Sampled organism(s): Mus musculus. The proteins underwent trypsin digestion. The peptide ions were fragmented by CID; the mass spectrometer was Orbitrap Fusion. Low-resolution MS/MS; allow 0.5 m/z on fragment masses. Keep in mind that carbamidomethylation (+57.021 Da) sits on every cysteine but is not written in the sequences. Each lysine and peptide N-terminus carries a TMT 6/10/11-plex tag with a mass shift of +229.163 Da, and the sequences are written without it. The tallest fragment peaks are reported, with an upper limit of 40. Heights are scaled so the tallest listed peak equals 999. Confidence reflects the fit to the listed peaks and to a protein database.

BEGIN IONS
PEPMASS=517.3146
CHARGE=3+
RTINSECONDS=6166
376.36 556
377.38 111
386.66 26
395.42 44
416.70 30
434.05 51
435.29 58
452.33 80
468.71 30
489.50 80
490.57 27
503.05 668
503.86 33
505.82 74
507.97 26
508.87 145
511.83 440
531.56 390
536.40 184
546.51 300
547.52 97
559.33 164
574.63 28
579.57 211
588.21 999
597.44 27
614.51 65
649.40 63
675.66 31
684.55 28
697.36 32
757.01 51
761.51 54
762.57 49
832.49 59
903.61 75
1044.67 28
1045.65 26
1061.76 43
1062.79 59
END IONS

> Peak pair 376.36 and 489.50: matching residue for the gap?
The match is leucine or isoleucine (L/I): gap 113.14, residue mass 113.08.

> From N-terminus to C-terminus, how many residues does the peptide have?
Residues: 10.

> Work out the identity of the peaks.
| m/z | ion |
|---|---|
| 376.36 | y1 |
| 377.38 | y1 13C |
| 395.42 | y5(2+) |
| 489.50 | y2 |
| 490.57 | y2 13C |
| 503.05 | b7(2+) |
| 531.56 | b8(2+) |
| 546.51 | y3 |
| 547.52 | y3 13C |
| 588.21 | b9(2+) |
| 614.51 | b4 |
| 761.51 | b5 |
| 1044.67 | b8-NH3 |
| 1061.76 | b8 |

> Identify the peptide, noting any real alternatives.
VITAFNEGLK
Probability correct: 99%
Alternatives: none in contention

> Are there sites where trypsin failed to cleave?
The peptide contains none.

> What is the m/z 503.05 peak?
Ion b7(2+) is the peak at m/z 503.05: the first 7 residues (VITAFNE), charge 2+.